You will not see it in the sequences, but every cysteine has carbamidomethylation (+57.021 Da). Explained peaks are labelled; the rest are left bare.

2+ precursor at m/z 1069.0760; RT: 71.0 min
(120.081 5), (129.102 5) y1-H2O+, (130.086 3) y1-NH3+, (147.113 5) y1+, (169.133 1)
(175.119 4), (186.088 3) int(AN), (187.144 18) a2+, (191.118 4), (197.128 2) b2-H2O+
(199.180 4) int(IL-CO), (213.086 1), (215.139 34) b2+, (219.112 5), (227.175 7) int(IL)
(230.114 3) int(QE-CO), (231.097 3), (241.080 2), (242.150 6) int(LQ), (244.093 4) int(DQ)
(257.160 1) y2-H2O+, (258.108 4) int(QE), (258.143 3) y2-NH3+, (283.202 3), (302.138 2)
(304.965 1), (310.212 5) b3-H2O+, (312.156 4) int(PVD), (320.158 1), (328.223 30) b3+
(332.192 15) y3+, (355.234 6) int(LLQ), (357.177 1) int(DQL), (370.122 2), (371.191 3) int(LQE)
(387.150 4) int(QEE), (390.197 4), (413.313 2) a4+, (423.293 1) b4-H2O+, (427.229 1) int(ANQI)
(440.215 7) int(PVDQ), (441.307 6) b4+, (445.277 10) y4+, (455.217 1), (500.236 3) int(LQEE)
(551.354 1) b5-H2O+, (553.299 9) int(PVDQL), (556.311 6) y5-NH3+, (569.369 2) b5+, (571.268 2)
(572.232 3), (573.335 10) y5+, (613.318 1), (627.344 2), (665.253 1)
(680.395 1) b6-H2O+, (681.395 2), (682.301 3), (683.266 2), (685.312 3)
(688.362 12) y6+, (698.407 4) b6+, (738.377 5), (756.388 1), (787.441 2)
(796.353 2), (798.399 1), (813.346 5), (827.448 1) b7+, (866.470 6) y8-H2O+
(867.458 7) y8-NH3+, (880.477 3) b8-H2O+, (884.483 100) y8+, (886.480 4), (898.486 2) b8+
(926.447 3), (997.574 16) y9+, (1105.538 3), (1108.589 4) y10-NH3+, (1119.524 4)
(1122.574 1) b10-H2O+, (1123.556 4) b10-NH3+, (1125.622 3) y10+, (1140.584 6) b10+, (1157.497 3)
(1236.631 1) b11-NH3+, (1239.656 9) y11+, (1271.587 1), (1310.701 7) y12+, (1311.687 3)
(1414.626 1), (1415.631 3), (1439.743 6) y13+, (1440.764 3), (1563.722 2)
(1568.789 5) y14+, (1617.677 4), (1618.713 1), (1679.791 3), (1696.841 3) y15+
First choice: TILLQEEANQIPVDQLGQK
Estimated probability: 0.99
Molecular formula: C93H157N25O32; Backbone bonds with an ion: 15 of 18; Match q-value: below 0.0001; Measured neutral mass: 2136.137 Da; Order not shown by the fragments: T1-I2, P12-V13, G17-Q18

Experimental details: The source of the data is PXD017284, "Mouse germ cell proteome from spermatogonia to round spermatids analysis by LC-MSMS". Organism(s): Mus musculus. The sample: material: male germ cells; time: round spermatids; fraction: fraction 1. Proteins were digested with trypsin. Setup: Q Exactive HF, HCD.